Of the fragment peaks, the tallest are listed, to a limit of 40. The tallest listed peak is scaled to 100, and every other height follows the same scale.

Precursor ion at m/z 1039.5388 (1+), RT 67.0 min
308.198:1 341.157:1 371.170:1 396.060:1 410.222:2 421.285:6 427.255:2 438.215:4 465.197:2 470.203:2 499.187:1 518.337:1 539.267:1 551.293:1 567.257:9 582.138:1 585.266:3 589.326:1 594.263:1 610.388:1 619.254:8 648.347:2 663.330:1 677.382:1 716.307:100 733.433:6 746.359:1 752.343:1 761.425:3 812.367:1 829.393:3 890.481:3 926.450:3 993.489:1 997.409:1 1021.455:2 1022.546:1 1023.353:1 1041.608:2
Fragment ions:
308.198,int PLP
341.157,int PGW
421.285,b4
438.215,int PPGW
465.197,y3
470.203,int PGWE
518.337,b5
567.257,int PPGWE
619.254,y5
648.347,int PLPPGW
716.307,y6
733.433,a7
761.425,b7
829.393,y7
890.481,b8
926.450,y8
Candidate sequences:
1. LPLPPGWEM (confidence 0.99)
Mods: none
Elemental formula: C50H74N10O12S
Theoretical neutral mass: 1038.5208 Da
Precursor mass error: +10.3 ppm
Intensity explained: 82%
From protein: WW domain-containing transcription regulator protein 1 (WWTR1, Q9GZV5)
Order not fixed by the main ion series: none

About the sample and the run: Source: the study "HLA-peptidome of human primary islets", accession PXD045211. The analysed material came from Homo sapiens. Experimental condition: material: pancreatic islets; clinical group: non-diabetic donor; treatment: none (untreated); extract: HLA class I-bound peptides (W6/32 immunoprecipitation). There was no protease digestion in this experiment. The instrument used was timsTOF SCP.